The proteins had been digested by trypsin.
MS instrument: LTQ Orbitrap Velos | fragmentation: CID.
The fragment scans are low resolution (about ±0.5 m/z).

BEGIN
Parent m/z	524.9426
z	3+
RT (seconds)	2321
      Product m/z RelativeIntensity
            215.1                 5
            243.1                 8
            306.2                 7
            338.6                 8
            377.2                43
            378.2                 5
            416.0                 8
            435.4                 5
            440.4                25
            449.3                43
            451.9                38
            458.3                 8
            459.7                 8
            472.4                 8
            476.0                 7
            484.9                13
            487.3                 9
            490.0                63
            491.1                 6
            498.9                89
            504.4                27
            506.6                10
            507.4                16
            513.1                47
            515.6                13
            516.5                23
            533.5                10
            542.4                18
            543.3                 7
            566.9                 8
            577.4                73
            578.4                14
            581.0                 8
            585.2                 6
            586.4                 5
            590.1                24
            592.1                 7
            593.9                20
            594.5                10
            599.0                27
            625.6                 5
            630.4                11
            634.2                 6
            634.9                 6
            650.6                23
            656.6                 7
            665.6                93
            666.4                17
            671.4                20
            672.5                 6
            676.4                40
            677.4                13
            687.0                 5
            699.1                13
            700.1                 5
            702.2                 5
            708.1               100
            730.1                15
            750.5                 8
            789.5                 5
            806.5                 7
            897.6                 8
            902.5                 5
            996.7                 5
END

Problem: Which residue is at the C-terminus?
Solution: R, arginine.

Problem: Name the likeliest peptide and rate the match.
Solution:
1. GTDLRQPEVSIAMR, 99%

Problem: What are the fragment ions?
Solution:
m/z 306.2: y2
m/z 377.2: y3
m/z 577.4: y5
m/z 676.4: y6
m/z 902.5: y8
m/z 451.9: y8^2+
m/z 515.6: y9^2+
m/z 593.9: y10^2+
m/z 650.6: y11^2+
m/z 708.1: y12^2+
m/z 671.4: b6
m/z 897.6: b8
m/z 449.3: b8^2+
m/z 996.7: b9
m/z 498.9: b9^2+
m/z 542.4: b10^2+
m/z 599.0: b11^2+
m/z 699.1: y12-H2O^2+
m/z 750.5: b7-H2O
m/z 440.4: b8-H2O^2+
m/z 490.0: b9-H2O^2+
m/z 533.5: b10-H2O^2+
m/z 590.1: b11-H2O^2+
m/z 378.2: y3 13C
m/z 578.4: y5 13C
m/z 672.5: b6 13C
m/z 677.4: y6 13C